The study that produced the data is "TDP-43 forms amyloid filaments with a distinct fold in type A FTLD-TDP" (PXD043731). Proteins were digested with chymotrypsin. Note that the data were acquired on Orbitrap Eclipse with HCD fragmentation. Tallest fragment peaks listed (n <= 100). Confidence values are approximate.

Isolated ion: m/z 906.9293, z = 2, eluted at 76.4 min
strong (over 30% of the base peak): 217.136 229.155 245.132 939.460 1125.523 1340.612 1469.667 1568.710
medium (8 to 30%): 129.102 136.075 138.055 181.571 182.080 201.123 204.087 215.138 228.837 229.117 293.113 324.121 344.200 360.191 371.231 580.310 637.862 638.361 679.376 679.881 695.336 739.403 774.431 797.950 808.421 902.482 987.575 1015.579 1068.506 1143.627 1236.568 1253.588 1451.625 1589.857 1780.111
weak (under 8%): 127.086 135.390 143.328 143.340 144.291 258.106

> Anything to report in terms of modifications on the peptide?
No, none.

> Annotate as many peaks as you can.
182.080 y1 +Y, 580.310 y4 +RIE, 695.336 y5 +D, 808.421 y6 +I, 939.460 y7 +M, 1068.506 y8 +E, 1125.523 y9 +G, 1253.588 y10 +Q, 1340.612 y11 +S, 1469.667 y12 +E, 1568.710 y13 +V, 245.132 b2 +ML, 344.200 b3 +V, 293.113 y2-H2O, 1236.568 y10-NH3, 217.136 a2, 201.123 internal-VE-CO, 229.117 internal-VE, 136.075 imm Y

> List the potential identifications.
#1 MLVESQGEMIDRIEY (firm, 99%)